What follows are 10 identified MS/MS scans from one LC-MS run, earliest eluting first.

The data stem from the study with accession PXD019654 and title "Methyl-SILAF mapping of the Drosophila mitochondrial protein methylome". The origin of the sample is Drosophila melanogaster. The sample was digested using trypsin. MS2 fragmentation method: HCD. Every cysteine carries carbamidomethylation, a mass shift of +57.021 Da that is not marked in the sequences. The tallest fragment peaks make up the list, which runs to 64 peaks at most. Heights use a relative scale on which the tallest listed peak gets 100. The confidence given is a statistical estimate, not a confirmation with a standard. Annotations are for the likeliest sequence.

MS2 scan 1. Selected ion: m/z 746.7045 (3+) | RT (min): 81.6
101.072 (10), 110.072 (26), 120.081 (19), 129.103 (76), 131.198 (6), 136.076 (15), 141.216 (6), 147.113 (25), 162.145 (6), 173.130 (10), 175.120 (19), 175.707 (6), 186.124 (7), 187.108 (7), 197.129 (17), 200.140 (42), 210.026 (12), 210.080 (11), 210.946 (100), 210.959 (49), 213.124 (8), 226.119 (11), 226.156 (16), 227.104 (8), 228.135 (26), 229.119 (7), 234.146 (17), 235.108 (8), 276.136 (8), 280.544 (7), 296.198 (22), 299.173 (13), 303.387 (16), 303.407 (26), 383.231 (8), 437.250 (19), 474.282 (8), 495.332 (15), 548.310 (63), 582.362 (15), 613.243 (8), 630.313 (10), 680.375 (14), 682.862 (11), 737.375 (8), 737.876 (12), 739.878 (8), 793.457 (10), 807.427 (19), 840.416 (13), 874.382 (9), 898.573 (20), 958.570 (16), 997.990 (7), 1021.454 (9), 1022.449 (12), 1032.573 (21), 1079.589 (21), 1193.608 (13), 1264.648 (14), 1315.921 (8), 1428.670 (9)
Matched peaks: 101.072 (Q immonium); 110.072 (H immonium); 120.081 (F immonium); 136.076 (Y immonium); 175.120 (y1); 226.119 (b2-H2O); 227.104 (b2-NH3); 437.250 (y3); 630.313 (b6); 680.375 (y5); 739.878 (y12++); 793.457 (y6); 874.382 (b8); 1021.454 (b9); 1022.449 (b9 M+1); 1079.589 (y9)
Proposed peptide: KDESVAEDFHGTQIKDVYR with an M+1 precursor
Reliability: confident, 99%
Theoretical neutral mass: 2236.0760 Da
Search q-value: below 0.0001

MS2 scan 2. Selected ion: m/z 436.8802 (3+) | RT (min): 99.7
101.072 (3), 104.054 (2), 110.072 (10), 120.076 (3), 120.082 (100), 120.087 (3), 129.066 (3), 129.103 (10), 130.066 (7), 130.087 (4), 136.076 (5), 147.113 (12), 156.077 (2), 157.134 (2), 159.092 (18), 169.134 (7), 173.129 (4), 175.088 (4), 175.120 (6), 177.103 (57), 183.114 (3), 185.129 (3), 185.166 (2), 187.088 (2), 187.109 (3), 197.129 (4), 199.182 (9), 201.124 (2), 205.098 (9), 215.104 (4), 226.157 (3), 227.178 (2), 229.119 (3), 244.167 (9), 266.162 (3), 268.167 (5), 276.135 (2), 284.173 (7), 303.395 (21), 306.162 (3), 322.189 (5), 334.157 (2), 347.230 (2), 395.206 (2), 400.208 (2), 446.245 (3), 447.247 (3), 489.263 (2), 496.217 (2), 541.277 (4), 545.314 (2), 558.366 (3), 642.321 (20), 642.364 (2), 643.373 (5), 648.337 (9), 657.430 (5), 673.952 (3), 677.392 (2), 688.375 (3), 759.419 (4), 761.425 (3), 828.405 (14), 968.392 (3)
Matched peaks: 101.072 (Q immonium); 110.072 (H immonium); 120.082 (F immonium); 129.066 (int AG); 129.103 (y1-H2O); 130.087 (y1-NH3); 147.113 (y1); 159.092 (W immonium); 177.103 (a2); 187.088 (b2-H2O); 205.098 (b2); 266.162 (y2-H2O); 276.135 (b3); 284.173 (y2); 306.162 (int FW-CO); 334.157 (int FW); 395.206 (y3-NH3); 496.217 (int TEQH); 541.277 (y4); 642.321 (y5); 828.405 (y6)
Proposed peptide: GFAGFWTEQHK with an M+1 precursor
Reliability: confident, 99%
Theoretical neutral mass: 1306.6095 Da
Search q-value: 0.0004
Source protein: Mitochondrial E3 ubiquitin protein ligase 1 (Mul1, Q9VZJ9)
Residues: 99-109

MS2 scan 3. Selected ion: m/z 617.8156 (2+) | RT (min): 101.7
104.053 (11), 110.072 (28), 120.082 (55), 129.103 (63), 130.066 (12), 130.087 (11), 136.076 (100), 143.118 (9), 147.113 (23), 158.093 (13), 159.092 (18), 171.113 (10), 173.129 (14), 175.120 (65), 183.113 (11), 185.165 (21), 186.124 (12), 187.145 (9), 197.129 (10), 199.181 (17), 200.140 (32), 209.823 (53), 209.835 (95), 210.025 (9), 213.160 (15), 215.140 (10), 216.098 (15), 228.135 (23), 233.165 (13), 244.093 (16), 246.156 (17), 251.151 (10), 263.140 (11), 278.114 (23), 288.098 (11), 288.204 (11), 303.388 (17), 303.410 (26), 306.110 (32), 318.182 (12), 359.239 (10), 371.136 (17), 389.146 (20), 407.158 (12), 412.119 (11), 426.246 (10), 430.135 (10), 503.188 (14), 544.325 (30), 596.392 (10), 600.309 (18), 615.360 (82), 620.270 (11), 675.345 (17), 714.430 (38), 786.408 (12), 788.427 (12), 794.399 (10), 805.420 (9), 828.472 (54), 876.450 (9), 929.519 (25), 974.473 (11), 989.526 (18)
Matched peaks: 136.076 (Y immonium); 158.093 (y1-NH3); 175.120 (y1); 246.156 (y2); 278.114 (a2); 288.098 (b2-H2O); 306.110 (b2); 359.239 (y3); 389.146 (b3-H2O); 407.158 (b3); 503.188 (b4-H2O); 544.325 (y5); 615.360 (y6); 620.270 (b5); 714.430 (y7); 828.472 (y8); 929.519 (y9)
Proposed peptide: (+27.99)-NYTNVANALAR
Reliability: fairly confident, 85%
Theoretical neutral mass: 1233.6102 Da
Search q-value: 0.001
Source protein: Mitochondrial 2-oxoglutarate/malate carrier protein (Dmel\CG1907, Q9VAJ9)
Residues: 156-166

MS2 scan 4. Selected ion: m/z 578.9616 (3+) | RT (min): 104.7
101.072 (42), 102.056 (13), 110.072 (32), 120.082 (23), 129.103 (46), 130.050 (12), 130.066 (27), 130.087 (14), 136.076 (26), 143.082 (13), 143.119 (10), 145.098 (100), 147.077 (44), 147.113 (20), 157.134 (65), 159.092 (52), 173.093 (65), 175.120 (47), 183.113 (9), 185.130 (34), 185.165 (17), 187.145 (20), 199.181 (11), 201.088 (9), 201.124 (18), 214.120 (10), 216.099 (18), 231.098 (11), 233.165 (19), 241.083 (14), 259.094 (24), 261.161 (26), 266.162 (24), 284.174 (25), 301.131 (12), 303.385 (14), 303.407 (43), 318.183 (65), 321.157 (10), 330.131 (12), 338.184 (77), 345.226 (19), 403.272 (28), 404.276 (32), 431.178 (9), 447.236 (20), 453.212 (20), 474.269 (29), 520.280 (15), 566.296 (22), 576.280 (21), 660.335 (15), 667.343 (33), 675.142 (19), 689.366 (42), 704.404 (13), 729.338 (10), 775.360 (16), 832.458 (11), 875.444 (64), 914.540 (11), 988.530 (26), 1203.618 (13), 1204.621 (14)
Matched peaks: 101.072 (Q immonium); 102.056 (E immonium); 110.072 (H immonium); 129.103 (y1-H2O); 130.087 (y1-NH3); 136.076 (Y immonium); 145.098 (a2); 147.113 (y1); 159.092 (W immonium); 173.093 (b2); 266.162 (y2-H2O); 284.174 (y2); 330.131 (int AEE); 431.178 (b4); 447.236 (y3); 576.280 (y4); 689.366 (y5); 875.444 (y6); 988.530 (y7); 1203.618 (y9); 1204.621 (y9 M+1)
Proposed peptide: TAEEVSQIWLEYHK with an M+2 precursor
Reliability: confident, 99%
Theoretical neutral mass: 1731.8468 Da
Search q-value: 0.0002

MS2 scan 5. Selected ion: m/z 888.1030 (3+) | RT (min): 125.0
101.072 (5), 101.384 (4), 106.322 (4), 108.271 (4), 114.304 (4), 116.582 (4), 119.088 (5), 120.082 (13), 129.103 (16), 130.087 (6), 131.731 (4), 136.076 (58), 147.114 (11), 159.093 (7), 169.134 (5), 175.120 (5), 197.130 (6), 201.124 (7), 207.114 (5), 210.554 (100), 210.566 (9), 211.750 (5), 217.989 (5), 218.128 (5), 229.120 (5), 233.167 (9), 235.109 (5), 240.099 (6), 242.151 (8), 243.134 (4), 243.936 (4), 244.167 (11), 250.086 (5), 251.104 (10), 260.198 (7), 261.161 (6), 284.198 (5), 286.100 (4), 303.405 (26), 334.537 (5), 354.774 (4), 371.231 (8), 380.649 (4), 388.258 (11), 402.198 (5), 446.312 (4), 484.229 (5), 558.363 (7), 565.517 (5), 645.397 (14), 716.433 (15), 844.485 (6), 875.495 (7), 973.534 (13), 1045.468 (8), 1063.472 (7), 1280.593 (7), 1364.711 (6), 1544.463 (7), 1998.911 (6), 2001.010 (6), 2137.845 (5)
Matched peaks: 101.072 (Q immonium); 120.082 (F immonium); 129.103 (y1-H2O); 130.087 (y1-NH3); 136.076 (Y immonium); 147.114 (y1); 233.167 (a2); 260.198 (y2); 261.161 (b2); 371.231 (y3-NH3); 388.258 (y3); 558.363 (y5); 645.397 (y6); 716.433 (y7); 844.485 (y8); 973.534 (y9); 1045.468 (b10-H2O); 1063.472 (b10); 1364.711 (y12)
Proposed peptide: FLANQDTDGTYAYDIEQASGIQIK with an M+1 precursor
Reliability: fairly confident, 90%
Theoretical neutral mass: 2660.2606 Da
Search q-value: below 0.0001

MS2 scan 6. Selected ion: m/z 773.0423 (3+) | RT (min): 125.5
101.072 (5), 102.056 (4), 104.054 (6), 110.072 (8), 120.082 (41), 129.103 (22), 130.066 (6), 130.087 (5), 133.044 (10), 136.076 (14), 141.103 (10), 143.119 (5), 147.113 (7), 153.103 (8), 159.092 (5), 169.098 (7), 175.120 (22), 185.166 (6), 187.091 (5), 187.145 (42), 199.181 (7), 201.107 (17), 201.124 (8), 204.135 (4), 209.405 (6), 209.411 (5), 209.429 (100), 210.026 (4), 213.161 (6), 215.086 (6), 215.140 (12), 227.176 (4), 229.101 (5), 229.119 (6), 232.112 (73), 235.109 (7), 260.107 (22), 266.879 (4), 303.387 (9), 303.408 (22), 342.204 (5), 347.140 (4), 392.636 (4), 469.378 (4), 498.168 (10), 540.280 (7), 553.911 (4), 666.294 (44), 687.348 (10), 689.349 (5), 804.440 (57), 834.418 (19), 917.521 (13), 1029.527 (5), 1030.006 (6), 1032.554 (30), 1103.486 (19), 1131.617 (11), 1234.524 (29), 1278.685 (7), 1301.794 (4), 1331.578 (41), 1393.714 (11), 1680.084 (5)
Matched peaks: 101.072 (Q immonium); 102.056 (E immonium); 104.054 (M immonium); 120.082 (F immonium); 133.044 (a1); 175.120 (y1); 232.112 (a2); 260.107 (b2); 347.140 (b3); 804.440 (y6); 917.521 (y7); 1032.554 (y8); 1131.617 (y9); 1278.685 (y10); 1393.714 (y11)
Proposed peptide: CVSTMSSGIDFVDIPEFQKR with an M+1 precursor
Reliability: fairly confident, 90%
Theoretical neutral mass: 2315.0926 Da
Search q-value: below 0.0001
Source protein: Glyoxylate reductase/hydroxypyruvate reductase (CCG31673, Q9VII9)
Residues: 77-96

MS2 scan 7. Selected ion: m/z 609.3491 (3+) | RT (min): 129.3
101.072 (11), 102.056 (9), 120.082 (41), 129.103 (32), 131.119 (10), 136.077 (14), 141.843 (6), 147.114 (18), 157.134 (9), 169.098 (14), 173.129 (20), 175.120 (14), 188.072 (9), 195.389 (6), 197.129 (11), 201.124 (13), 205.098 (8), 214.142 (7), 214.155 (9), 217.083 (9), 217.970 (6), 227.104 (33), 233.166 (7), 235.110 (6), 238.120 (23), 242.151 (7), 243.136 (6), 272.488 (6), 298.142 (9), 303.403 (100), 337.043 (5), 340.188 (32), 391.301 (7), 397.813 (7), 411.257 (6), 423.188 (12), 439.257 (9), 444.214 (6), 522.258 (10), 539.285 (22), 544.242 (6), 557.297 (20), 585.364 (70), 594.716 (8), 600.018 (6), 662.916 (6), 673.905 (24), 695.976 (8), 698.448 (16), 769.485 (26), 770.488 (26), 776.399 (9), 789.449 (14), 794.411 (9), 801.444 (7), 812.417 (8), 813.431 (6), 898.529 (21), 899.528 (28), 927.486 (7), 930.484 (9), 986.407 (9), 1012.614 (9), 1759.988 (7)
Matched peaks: 101.072 (a1); 102.056 (E immonium); 129.103 (y1-H2O); 147.114 (y1); 214.155 (a2); 242.151 (b2); 340.188 (int LPE); 439.257 (int PEIV); 539.285 (b5-H2O); 557.297 (b5); 585.364 (y5); 698.448 (y6); 769.485 (y7); 770.488 (y7 M+1); 794.411 (b8-H2O); 812.417 (b8); 898.529 (y8); 899.528 (y8 M+1)
Proposed peptide: QIDTVPASIEALPEIVK with an M+3 precursor
Reliability: confident, 99%
Theoretical neutral mass: 1822.0088 Da
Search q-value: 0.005

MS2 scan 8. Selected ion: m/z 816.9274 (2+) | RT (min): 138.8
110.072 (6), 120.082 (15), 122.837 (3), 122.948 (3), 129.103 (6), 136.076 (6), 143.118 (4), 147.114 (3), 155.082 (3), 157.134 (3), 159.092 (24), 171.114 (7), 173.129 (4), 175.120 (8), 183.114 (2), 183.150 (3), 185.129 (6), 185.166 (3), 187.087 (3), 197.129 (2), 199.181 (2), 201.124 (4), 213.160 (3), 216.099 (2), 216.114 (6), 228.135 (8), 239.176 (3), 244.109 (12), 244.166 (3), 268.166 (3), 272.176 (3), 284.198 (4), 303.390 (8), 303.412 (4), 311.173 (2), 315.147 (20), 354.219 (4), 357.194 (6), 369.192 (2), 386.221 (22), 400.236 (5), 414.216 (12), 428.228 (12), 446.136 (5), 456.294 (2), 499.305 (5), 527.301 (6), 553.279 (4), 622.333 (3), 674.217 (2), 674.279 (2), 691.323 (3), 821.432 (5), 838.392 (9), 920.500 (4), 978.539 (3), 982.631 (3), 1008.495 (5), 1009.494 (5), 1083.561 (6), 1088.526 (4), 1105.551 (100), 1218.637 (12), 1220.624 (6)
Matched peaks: 120.082 (F immonium); 143.118 (a2); 155.082 (int PG); 159.092 (W immonium); 171.114 (b2); 175.120 (y1); 216.114 (int GW-CO); 228.135 (b3); 244.109 (int GW); 268.166 (int LPG); 315.147 (int AGW); 357.194 (int GWL); 386.221 (a4); 414.216 (b4); 428.228 (int AGWL); 499.305 (a5); 527.301 (b5); 553.279 (y9++); 691.323 (y5); 838.392 (y6); 1008.495 (y8); 1009.494 (y8 M+1); 1088.526 (y9-NH3); 1105.551 (y9); 1218.637 (y10)
Proposed peptide: VAGWLPGLFCLNER with an M+1 precursor
Reliability: confident, 99%
Theoretical neutral mass: 1630.8290 Da
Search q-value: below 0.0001

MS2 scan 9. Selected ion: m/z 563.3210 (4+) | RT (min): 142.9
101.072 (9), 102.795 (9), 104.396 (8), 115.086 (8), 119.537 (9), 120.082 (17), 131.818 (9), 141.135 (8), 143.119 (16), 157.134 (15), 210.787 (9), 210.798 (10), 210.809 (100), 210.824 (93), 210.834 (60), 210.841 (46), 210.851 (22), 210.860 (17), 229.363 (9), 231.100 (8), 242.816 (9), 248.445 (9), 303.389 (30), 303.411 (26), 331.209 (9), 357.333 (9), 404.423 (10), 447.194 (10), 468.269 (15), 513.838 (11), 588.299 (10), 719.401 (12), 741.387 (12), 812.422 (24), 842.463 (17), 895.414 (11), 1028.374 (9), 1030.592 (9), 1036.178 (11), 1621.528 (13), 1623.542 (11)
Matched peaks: 101.072 (Q immonium); 331.209 (y3); 468.269 (y4); 741.387 (y6); 812.422 (y7); 842.463 (b8)
Proposed peptide: KLADAITEIALGLQACLHVGR with an M+1 precursor
Reliability: fairly confident, 90%
Theoretical neutral mass: 2248.2362 Da
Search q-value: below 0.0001
Source protein: glutaryl-CoA dehydrogenase (ETF) (152078_at, Q9VMC6)
Residues: 318-338

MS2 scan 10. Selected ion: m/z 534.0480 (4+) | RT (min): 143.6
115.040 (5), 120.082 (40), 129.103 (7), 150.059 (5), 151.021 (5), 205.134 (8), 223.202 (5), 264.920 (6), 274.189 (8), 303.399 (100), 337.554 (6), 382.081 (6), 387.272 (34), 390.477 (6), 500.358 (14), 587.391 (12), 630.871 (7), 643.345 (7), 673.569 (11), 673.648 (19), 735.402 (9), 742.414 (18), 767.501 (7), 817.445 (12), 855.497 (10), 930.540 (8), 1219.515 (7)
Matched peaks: 120.082 (F immonium); 274.189 (y2); 387.272 (y3); 500.358 (y4); 587.391 (y5); 643.345 (b6); 742.414 (b7); 817.445 (y7); 855.497 (b8)
Proposed peptide: KTNLDAVIEFAIDDSLLVR with an M+1 precursor
Reliability: confident, 99%
Theoretical neutral mass: 2131.1525 Da
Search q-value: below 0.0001
Source protein: Adenylate kinase 2 (Ak2, Q9U915)
Residues: 122-140